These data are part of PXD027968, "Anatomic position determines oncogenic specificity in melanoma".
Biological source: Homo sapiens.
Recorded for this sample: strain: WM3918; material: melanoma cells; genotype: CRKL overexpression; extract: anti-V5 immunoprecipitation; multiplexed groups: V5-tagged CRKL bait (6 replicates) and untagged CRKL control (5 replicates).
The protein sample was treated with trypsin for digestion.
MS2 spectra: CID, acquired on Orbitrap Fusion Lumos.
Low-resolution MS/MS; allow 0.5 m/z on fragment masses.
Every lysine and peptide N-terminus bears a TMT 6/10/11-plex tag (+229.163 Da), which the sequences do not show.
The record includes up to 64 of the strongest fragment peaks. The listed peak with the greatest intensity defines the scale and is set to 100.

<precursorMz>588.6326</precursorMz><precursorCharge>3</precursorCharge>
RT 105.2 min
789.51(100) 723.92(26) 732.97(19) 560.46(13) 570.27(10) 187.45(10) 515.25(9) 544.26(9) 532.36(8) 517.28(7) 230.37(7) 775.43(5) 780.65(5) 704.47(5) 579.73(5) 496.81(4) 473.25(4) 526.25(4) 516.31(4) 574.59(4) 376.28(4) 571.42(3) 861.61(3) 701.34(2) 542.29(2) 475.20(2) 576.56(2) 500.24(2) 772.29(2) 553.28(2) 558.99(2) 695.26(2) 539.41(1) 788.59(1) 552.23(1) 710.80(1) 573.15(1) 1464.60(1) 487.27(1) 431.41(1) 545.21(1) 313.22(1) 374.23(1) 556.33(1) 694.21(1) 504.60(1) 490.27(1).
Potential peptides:
* GVGVFGDMAQDTGIPA [highly likely]
Modifications: only the fixed ones; Chemical formula: C74[13C]4H123N18[15N]O25S; Monoisotopic mass: 1762.8763 Da; Precursor error: -0.2 ppm; Intensity explained: 61%; Backbone bonds with an ion: 7 of 15; From protein: Methionine--tRNA ligase, cytoplasmic (MARS1, P56192); Location: 599-614; Protein's organism: Homo sapiens; Precursor neutral mass: 1762.876 Da; Stretches of unproven order: G1-V4, F5-D7, Q10-T12, P15-A16
Assigned peaks:
| m/z | ion |
|---|---|
| 187.45 | y2 |
| 496.81 | b8++ |
| 532.36 | b9++ |
| 542.29 | b4 |
| 701.34 | y7 |
| 704.47 | b12++ |
| 723.92 | b13-H2O++ |
| 732.97 | b13++ |
| 780.65 | b14-H2O++ |
| 789.51 | b14++ |
| 861.61 | b7 |